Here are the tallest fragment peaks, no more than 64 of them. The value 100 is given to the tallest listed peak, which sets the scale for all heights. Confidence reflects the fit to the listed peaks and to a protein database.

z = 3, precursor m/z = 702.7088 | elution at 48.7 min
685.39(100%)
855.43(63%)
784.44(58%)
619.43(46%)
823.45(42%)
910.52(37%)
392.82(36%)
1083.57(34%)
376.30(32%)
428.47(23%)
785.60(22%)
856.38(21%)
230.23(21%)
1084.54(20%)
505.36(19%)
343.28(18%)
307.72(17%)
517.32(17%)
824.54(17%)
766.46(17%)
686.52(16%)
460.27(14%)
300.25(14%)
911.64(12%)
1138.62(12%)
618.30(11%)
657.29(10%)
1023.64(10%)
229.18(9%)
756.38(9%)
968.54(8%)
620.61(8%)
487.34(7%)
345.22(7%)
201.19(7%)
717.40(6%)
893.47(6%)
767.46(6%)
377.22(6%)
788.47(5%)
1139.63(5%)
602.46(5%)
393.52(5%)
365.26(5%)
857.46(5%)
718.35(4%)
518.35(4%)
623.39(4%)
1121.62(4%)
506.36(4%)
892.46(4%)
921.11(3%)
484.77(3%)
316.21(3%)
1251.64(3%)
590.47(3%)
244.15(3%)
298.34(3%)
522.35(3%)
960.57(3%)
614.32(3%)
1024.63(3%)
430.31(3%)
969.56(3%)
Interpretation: [TMT6plex]-DDGPAVAIDLSGFNEK[TMT6plex] - 99%
Formula: C87[13C]8H150N20[15N]2O31; Monoisotopic mass: 2105.1046 Da; Mass error: -0.0 ppm; Bonds covered: 15 of 15; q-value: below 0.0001; From protein: Plastin-1 (Pls1, Q3V0K9); Protein positions: 315-330; Species: Mus musculus; Precursor neutral mass: 2105.105 Da; Order not fixed by the main ion series: none
Fragment assignments:
y1+ 376.30
y2+ 505.36
y3+ 619.43
y4+ 766.46
y5+ 823.45
y6+ 910.52
y7+ 1023.64
y8+ 1138.62
y9+ 1251.64
b1+ 345.22
b2+ 460.27
b3+ 517.32
b4+ 614.32
b4++ 307.72
b5+ 685.39
b5++ 343.28
b6+ 784.44
b6++ 392.82
b7+ 855.43
b7++ 428.47
b8+ 968.54
b8++ 484.77
b9+ 1083.57
y2-H2O+ 487.34
y3-NH3+ 602.46
y6-H2O+ 892.46
y6-NH3+ 893.47
y8-NH3+ 1121.62
a5+ 657.29
a6+ 756.38
y1+ isotope 377.22
y2+ isotope 506.36
b3+ isotope 518.35
y3+ isotope 620.61
b5+ isotope 686.52
y4+ isotope 767.46
b6+ isotope 785.60
y5+ isotope 824.54
b7+ isotope 856.38
y6+ isotope 911.64
b8+ isotope 969.56
y7+ isotope 1024.63
b9+ isotope 1084.54
y8+ isotope 1139.63

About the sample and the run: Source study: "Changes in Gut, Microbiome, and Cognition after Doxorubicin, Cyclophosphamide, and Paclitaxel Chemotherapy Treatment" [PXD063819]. Sample species: Mus musculus. The sample was digested using trypsin. The instrument used was Orbitrap Eclipse. Fragments were measured at unit resolution, so match them within 0.5 m/z.